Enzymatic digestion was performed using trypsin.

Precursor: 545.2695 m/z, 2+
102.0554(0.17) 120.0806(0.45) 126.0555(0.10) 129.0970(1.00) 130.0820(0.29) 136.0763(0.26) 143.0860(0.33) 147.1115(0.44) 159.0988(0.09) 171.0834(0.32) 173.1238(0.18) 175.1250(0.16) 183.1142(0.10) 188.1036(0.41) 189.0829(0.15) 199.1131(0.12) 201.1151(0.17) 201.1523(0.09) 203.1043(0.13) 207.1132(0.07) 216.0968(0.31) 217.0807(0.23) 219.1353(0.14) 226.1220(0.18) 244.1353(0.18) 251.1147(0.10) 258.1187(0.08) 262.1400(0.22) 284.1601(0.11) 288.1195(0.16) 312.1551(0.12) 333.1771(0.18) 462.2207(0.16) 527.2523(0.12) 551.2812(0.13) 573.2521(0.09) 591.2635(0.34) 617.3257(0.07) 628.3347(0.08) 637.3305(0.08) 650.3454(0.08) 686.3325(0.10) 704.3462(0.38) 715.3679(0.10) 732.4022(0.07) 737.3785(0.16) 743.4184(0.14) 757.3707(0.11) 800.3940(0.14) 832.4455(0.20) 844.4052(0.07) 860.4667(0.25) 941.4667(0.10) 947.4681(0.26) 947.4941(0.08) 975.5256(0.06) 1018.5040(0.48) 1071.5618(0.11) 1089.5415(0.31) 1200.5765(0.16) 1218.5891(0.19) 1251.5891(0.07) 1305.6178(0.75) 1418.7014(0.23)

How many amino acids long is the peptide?
The peptide has 10 residues.

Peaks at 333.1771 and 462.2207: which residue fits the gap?
The gap amounts to 129.0436; the matching residue is glutamate (E) at residue mass 129.0426.

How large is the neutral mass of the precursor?
1088.524 Da, which is the difference m/z − 1.00728 multiplied by 2.

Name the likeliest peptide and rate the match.
AADKIEEADK, probability 90%

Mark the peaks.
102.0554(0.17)[immonium E] 120.0806(0.45)[none] 126.0555(0.10)[none] 129.0970(1.00)[none] 130.0820(0.29)[none] 136.0763(0.26)[none] 143.0860(0.33)[none] 147.1115(0.44)[y1] 159.0988(0.09)[none] 171.0834(0.32)[none] 173.1238(0.18)[none] 175.1250(0.16)[none] 183.1142(0.10)[none] 188.1036(0.41)[none] 189.0829(0.15)[none] 199.1131(0.12)[none] 201.1151(0.17)[none] 201.1523(0.09)[none] 203.1043(0.13)[none] 207.1132(0.07)[none] 216.0968(0.31)[none] 217.0807(0.23)[none] 219.1353(0.14)[none] 226.1220(0.18)[none] 244.1353(0.18)[none] 251.1147(0.10)[none] 258.1187(0.08)[none] 262.1400(0.22)[y2] 284.1601(0.11)[none] 288.1195(0.16)[none] 312.1551(0.12)[none] 333.1771(0.18)[y3] 462.2207(0.16)[y4] 527.2523(0.12)[none] 551.2812(0.13)[none] 573.2521(0.09)[y5-H2O] 591.2635(0.34)[y5] 617.3257(0.07)[none] 628.3347(0.08)[b6] 637.3305(0.08)[none] 650.3454(0.08)[none] 686.3325(0.10)[y6-H2O] 704.3462(0.38)[y6] 715.3679(0.10)[none] 732.4022(0.07)[none] 737.3785(0.16)[none] 743.4184(0.14)[none] 757.3707(0.11)[b7] 800.3940(0.14)[none] 832.4455(0.20)[y7] 844.4052(0.07)[none] 860.4667(0.25)[none] 941.4667(0.10)[none] 947.4681(0.26)[y8] 947.4941(0.08)[none] 975.5256(0.06)[none] 1018.5040(0.48)[y9] 1071.5618(0.11)[none] 1089.5415(0.31)[prec] 1200.5765(0.16)[none] 1218.5891(0.19)[none] 1251.5891(0.07)[none] 1305.6178(0.75)[none] 1418.7014(0.23)[none]